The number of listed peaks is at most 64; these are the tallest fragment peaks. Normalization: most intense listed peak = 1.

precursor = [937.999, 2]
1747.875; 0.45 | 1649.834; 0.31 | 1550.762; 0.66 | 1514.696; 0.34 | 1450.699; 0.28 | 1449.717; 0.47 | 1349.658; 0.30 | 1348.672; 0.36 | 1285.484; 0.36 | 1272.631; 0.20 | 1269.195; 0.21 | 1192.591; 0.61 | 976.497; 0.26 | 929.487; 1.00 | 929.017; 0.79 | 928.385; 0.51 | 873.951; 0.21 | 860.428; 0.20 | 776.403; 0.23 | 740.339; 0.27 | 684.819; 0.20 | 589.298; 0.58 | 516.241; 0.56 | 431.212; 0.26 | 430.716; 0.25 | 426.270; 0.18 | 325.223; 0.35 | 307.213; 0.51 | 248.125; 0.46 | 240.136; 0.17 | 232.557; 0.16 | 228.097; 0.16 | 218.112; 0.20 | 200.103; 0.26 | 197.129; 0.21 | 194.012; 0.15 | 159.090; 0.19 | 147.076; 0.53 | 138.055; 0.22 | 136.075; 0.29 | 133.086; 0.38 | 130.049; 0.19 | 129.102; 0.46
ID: KPVTTGVSETVFLPRED
Conf.: 99%
Other candidates: n/a
Elemental formula: C83H135N21O28; Calculated monoisotopic mass: 1873.9785 Da; Matched intensity: 37%; Bonds covered: 8 of 16; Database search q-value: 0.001; Source protein: HLA class II histocompatibility antigen, DR alpha chain (HLA-DRA, P01903); Residues: 151-167; Neutral mass: 1873.983 Da; Stretches of unproven order: G6-V7, S8-E9, T10-L13, P14-D17
Fragment assignments: 929.487 prec-NH3²⁺ | 1550.762 y14 | 1192.591 y10 | 516.241 y4 | 307.213 b3-H2O | 1449.717 y13 | 1348.672 y12 | 325.223 b3 | 1649.834 y15 | 976.497 y8 | 873.951 y16²⁺ | 426.270 b4

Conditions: organism=Homo sapiens. Recorded for this sample: material: EBV-transformed B cell line, HLA-DQ peptidome. The workflow contained no protease digestion step. The peptide ions were fragmented by HCD; the mass spectrometer was Q Exactive.